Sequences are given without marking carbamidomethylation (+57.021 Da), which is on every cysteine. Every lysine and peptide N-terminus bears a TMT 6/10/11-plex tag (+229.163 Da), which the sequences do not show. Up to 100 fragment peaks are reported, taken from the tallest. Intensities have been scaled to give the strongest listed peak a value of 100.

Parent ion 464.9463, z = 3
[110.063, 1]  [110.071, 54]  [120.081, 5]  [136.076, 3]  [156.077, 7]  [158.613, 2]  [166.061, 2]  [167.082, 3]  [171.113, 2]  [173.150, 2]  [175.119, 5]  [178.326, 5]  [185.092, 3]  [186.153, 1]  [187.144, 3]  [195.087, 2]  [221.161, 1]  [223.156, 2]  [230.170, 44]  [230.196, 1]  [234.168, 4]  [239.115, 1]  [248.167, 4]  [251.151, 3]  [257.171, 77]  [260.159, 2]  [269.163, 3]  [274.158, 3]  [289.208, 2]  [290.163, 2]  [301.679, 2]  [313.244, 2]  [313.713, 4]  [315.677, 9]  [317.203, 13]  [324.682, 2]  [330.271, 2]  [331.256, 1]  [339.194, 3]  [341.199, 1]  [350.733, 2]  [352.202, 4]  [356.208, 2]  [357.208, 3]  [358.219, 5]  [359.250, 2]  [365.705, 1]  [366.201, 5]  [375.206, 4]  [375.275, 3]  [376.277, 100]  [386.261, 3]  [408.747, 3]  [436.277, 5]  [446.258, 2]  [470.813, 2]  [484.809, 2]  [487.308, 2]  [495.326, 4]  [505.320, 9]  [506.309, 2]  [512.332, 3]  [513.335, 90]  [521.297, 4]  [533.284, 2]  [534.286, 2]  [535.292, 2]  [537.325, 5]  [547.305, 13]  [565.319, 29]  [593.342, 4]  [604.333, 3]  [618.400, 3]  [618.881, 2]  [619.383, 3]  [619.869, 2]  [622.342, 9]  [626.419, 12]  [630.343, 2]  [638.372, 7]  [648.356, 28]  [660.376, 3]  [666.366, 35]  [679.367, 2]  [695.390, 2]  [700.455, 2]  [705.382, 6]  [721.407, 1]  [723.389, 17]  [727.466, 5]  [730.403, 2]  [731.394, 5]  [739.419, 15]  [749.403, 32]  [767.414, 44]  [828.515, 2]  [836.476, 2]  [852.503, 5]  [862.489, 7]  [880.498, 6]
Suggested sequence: SFTTTIHK (99%)
Modifications: only the fixed ones | Monoisotopic mass: 1391.8178 Da | Share of listed intensity explained: 75% | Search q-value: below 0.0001 | Source protein: Mitotic spindle assembly checkpoint protein MAD2A (MAD2L1, Q13257) | Location: 185-192 | Organism: Homo sapiens | Observed mass: 1391.817 Da | Stretches of unproven order: F2-T3
Annotation:
| m/z | ion |
|---|---|
| 110.07 | H immonium |
| 120.08 | F immonium |
| 223.16 | internal IH-CO |
| 230.17 | cleaved tag |
| 251.15 | internal IH |
| 257.17 | y2^2+ |
| 289.21 | a1 |
| 313.71 | y3^2+ |
| 317.20 | b1 |
| 359.25 | y1-NH3 |
| 376.28 | y1 |
| 436.28 | a2 |
| 446.26 | b2-H2O |
| 495.33 | y2-H2O |
| 513.34 | y2 |
| 537.33 | a3 |
| 547.31 | b3-H2O |
| 565.32 | b3 |
| 626.42 | y3 |
| 638.37 | a4 |
| 648.36 | b4-H2O |
| 666.37 | b4 |
| 727.47 | y4 |
| 739.42 | a5 |
| 749.40 | b5-H2O |
| 767.41 | b5 |
| 828.52 | y5 |
| 852.50 | a6 |
| 862.49 | b6-H2O |
| 880.50 | b6 |

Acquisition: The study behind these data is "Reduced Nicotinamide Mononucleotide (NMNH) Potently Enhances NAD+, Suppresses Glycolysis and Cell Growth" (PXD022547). Taxon: Homo sapiens. Recorded for this sample: material: cultured cells. Digest: trypsin. Fragmentation: HCD; instrument: Orbitrap Fusion Lumos.